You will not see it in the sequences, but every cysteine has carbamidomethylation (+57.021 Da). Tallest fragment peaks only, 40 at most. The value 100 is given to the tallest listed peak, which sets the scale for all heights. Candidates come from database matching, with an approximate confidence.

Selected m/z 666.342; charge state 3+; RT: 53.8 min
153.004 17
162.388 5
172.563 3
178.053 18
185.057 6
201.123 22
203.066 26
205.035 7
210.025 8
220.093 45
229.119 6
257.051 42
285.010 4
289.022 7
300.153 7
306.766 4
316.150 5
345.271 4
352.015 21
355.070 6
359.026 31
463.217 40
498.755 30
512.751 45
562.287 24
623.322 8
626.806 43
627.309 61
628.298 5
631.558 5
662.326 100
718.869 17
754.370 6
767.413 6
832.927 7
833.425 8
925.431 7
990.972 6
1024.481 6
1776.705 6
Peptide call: SLREHMGNVVEALIDLSN
Probability: 99%
PTMs: none; Calculated mass: 1996.0048 Da; Intensity explained: 67%; Cleavages seen: 11 of 17; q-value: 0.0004; Protein match: Huntingtin-interacting protein K (hypk, A0A1S3KWN8); Residues: 104-121; Observed mass: 1996.004 Da
Fragment matches: y2 at 220.09 | b2 at 201.12 | b5 at 623.32 | b6 at 754.37 | b8 at 925.43 | b8++ at 463.22 | b9 at 1024.48 | b9++ at 512.75 | b10++ at 562.29 | b11++ at 626.81 | b12++ at 662.33 | b13++ at 718.87 | b15++ at 832.93 | y2-NH3 at 203.07 | y3-NH3 at 316.15 | VE internal at 229.12 | VEA internal at 300.15 | b11++ isotope at 627.31 | b15++ isotope at 833.43

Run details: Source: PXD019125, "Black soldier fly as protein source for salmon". Material from Salmo salar was analysed. Sample details: material: skin mucus; time: 7 weeks of feeding. The digesting enzyme was trypsin. Spectra from Q Exactive, fragmentation method HCD.